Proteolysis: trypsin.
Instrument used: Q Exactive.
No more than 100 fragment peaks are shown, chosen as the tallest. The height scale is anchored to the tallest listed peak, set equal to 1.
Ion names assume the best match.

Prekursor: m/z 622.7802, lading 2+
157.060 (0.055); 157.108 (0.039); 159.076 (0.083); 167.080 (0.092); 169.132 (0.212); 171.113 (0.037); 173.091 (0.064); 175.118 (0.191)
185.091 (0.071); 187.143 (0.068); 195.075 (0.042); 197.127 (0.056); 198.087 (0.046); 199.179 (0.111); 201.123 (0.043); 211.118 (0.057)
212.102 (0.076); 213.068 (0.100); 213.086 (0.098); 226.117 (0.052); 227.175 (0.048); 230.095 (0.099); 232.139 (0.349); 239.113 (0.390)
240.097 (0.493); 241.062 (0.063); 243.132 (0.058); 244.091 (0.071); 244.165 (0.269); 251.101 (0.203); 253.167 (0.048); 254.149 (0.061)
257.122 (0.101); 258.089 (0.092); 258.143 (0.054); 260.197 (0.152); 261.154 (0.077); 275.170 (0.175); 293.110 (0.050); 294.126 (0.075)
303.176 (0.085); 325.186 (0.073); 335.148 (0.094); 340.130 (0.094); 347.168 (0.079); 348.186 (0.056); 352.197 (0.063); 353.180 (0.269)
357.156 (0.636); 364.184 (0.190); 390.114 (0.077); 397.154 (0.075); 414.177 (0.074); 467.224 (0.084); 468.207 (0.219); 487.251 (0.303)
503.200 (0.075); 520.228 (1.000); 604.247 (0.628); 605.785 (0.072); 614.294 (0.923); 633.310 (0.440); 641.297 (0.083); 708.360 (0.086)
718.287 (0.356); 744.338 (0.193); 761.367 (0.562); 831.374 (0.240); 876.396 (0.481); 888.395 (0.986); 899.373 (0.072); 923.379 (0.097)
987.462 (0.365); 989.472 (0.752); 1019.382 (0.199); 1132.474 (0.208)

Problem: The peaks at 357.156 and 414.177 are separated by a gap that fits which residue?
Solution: It works out to 57.021, which fits glycine (G) (residue mass 57.021).

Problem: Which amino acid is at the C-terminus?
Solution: Arginine [R].

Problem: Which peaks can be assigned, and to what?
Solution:
y(8)+: 888.395
b(3)+: 357.156
y(5)+: 604.247
y(9)+: 987.462
y(6)+: 718.287
y(2)+: 232.139
y(7)+: 831.374
y(1)+: 175.118
a(2)+: 230.095
b(2)+: 258.089
y(3)+: 347.168
b(4)+: 414.177
int LNP: 325.186
int PVG: 254.149
y(1)-H2O+: 157.108

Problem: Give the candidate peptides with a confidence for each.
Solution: C[Carbamidomethyl]PVGLNPC[Carbamidomethyl]DGR
ID confidence: confident